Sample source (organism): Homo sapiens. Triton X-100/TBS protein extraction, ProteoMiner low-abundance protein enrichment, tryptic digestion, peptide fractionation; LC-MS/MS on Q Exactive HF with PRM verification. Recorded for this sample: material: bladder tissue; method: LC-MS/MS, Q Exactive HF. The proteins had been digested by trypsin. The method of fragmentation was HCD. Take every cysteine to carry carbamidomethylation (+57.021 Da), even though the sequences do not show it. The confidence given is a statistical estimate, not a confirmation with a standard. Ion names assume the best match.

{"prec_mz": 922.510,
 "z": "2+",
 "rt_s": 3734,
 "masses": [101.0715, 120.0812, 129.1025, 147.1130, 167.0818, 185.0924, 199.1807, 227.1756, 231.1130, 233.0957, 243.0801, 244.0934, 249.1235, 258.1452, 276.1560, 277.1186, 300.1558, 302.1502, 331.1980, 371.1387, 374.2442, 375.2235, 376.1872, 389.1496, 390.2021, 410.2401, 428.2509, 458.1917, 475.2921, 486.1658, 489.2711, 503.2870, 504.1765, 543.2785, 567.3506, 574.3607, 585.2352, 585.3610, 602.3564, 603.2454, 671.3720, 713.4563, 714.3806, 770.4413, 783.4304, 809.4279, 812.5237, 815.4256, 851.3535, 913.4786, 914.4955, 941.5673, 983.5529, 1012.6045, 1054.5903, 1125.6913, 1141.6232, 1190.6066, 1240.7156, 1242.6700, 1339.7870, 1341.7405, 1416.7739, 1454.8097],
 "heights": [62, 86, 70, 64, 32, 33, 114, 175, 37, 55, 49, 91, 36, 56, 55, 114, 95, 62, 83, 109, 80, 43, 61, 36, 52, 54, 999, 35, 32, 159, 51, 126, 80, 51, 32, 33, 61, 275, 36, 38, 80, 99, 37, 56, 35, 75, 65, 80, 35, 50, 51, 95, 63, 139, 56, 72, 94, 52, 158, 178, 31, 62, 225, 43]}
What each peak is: 120.0812 [Imm-F]; 129.1025 [y1-H2O+]; 147.1130 [y1+]; 167.0818 [internal PS-H2O]; 185.0924 [internal PS]; 199.1807 [a2+]; 227.1756 [b2+]; 249.1235 [internal FE-CO]; 277.1186 [internal FE]; 331.1980 [y3+]; 374.2442 [b3+]; 376.1872 [internal FEV]; 390.2021 [internal LFE]; 410.2401 [y4-H2O+]; 428.2509 [y4+]; 475.2921 [a4+]; 489.2711 [internal LFEV]; 503.2870 [b4+]; 543.2785 [y5+]; 574.3607 [a5+]; 602.3564 [b5+]; 671.3720 [y6+]; 770.4413 [y7+]; 809.4279 [y15++]; 983.5529 [y9+]; 1054.5903 [y10+]; 1141.6232 [y11+]; 1242.6700 [y12+]; 1341.7405 [y13+]; 1416.7739 [b13+]
Best candidate: LLFEVTSANVVKDPPSK
Confidence in the match: confident
Chemical formula: C84H138N20O26
Theoretical neutral mass: 1843.0091 Da
Share of listed intensity explained: 57%
Bond coverage: 13 of 16
From protein: Sorting nexin-21 (SNX21, Q969T3)
Organism: Homo sapiens
Precursor neutral mass: 1843.005 Da
Order not shown by the fragments: N9-V10, P15-S16